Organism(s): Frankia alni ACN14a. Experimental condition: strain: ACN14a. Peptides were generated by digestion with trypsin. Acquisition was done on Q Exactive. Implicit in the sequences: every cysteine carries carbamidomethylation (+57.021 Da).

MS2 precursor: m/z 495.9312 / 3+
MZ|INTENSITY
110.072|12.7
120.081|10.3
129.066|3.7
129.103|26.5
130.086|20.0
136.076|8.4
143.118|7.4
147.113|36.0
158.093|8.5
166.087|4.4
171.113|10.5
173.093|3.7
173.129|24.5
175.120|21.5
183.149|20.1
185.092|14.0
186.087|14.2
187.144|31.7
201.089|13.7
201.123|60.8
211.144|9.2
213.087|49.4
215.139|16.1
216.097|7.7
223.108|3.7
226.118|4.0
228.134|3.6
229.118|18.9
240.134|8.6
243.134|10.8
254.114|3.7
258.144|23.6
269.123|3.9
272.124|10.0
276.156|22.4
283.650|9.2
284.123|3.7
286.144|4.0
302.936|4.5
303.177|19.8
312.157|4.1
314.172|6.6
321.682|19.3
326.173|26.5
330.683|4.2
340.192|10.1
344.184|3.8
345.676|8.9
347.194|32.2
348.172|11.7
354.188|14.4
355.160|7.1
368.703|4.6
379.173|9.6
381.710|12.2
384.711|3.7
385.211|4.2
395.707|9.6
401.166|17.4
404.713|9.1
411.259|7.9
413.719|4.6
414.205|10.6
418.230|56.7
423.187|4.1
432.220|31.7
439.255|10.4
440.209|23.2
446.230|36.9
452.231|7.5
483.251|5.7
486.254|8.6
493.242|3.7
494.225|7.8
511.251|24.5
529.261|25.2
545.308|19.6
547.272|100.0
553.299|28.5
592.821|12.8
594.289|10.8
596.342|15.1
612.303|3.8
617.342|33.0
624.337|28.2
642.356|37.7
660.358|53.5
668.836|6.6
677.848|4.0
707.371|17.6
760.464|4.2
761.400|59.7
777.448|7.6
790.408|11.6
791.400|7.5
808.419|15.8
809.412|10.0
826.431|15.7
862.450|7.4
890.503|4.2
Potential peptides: {"LPDLNATTIEAAEK": 0.99}
Formula: C64H108N16O24; Mass error: -0.3 ppm; Share of listed intensity explained: 63%; Backbone bonds with an ion: 12 of 13; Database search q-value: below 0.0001; From protein: Large ribosomal subunit protein uL11 (rplK, Q0RRT6); Location: 116-129; Organism: Frankia alni; Precursor neutral mass: 1484.772 Da; Residues whose order the peaks leave open: L1-P2
Ions assigned: 547.272 y5, 201.123 int. DL-CO, 761.400 y7, 418.230 y4, 660.358 y6, 213.087 int. PD, 147.113 y1, 347.194 y3, 187.144 int. TI-CO, 553.299 b5, 624.337 b6, 129.103 y1-H2O, 326.173 b3, 529.261 y5-H2O, 511.251 int. PDLNA, 258.144 y2-H2O, 276.156 y2, 183.149 a2, 130.086 y1-NH3, 229.118 int. DL, 707.371 b7-H2O, 401.166 int. EAAE, 215.139 int. TI, 808.419 b8-H2O, 826.431 b8, 596.342 a6, 186.087 int. NA, 185.092 int. PD-CO, 201.089 int. EA, 243.134 int. IE, 439.255 b4, 809.412 b8-NH3, 272.124 int. EAA, 211.144 b2, 158.093 int. NA-CO, 411.259 a4, 862.450 y8, 314.172 int. IEA, 385.211 int. IEAA, 330.683 y6^2, 677.848 y13-H2O^2, 612.303 int. PDLNAT, 344.184 int. TIE, 173.093 int. AT, 254.114 int. EAA-H2O, 228.134 int. LN